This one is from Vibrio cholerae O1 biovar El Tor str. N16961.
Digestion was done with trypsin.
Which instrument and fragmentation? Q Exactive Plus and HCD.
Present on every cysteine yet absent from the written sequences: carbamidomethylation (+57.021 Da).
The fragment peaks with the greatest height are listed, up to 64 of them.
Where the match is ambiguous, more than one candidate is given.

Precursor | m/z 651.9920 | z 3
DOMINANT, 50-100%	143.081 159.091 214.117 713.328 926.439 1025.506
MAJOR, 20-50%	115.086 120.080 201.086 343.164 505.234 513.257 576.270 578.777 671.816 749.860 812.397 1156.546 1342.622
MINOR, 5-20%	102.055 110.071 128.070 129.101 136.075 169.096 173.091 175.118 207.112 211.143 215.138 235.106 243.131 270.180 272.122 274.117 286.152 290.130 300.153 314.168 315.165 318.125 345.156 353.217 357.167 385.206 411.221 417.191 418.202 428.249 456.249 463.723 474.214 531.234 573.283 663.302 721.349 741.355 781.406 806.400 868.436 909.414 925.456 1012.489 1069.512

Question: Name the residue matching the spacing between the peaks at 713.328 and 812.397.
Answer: They sit 99.069 apart, and that matches valine (V) (residue mass 99.068).

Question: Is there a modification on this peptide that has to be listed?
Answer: None to report.

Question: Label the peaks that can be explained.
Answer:
m/z 175.118: y1
m/z 418.202: y4
m/z 505.234: y5
m/z 576.270: y6
m/z 713.328: y7
m/z 357.167: y7^2
m/z 812.397: y8
m/z 926.439: y9
m/z 463.723: y9^2
m/z 1025.506: y10
m/z 1156.546: y11
m/z 578.777: y11^2
m/z 1342.622: y12
m/z 671.816: y12^2
m/z 721.349: y13^2
m/z 749.860: y14^2
m/z 806.400: y15^2
m/z 143.081: b2
m/z 214.117: b3
m/z 286.152: y2-H2O
m/z 909.414: y9-NH3
m/z 663.302: y12-NH3^2
m/z 115.086: a2
m/z 173.091: AE-CO internal
m/z 201.086: AE internal
m/z 215.138: EL-CO internal
m/z 243.131: EL internal
m/z 270.180: LGV internal
m/z 272.122: AAE internal
m/z 290.130: WM-CO internal
m/z 300.153: ELG internal
m/z 314.168: AEL internal
m/z 318.125: WM internal
m/z 345.156: MVN internal
m/z 385.206: AAEL internal
m/z 417.191: VWM internal
m/z 474.214: GVWM internal
m/z 531.234: WMVN internal
m/z 102.055: imm E
m/z 110.071: imm H
m/z 159.091: imm W

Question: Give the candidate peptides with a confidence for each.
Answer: AAAELGVWMVNVHASGGER
Posterior probability: 0.99
Other candidates: nothing close

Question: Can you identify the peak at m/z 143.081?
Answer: The ion b2 gives the peak at m/z 143.081; it corresponds to the first 2 residues (AA), charge 1+.

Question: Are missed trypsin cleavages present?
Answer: None.

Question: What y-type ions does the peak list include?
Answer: y1, y4, y5, y6, y7, y8, y9, y10, y11, y12, y13, y14 and y15.

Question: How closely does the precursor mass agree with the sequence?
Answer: The m/z should be 651.9915 in theory, so the error is +0.8 ppm.